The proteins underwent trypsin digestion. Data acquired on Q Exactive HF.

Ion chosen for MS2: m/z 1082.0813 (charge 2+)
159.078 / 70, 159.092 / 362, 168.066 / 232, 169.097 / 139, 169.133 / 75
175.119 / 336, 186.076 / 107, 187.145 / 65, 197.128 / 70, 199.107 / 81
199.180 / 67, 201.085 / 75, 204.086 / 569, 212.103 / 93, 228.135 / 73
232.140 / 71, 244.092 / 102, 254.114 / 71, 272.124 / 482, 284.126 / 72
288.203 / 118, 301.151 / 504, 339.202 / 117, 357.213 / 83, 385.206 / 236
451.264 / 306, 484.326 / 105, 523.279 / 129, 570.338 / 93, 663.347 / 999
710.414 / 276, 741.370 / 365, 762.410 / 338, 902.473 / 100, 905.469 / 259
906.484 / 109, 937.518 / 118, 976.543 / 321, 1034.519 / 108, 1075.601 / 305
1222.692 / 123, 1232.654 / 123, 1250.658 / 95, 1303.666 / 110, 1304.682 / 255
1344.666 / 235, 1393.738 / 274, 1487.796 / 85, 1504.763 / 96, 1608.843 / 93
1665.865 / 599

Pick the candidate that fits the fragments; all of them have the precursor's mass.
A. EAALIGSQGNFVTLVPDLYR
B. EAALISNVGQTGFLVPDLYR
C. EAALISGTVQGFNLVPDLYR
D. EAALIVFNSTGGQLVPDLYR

A

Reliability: almost certain
Peaks accounted for: 663.347 (y5); 1665.865 (y15); 272.124 (b3); 762.410 (y6); 175.119 (y1); 976.543 (y8); 451.264 (y3); 1075.601 (y9); 1393.738 (y12); 385.206 (b4); 1222.692 (y10); 937.518 (y17-H2O++); 1504.763 (y13-NH3); 1608.843 (y14); 357.213 (a4); 201.085 (b2); 169.133 (VP-CO internal); 254.114 (b3-H2O); 197.128 (VP internal)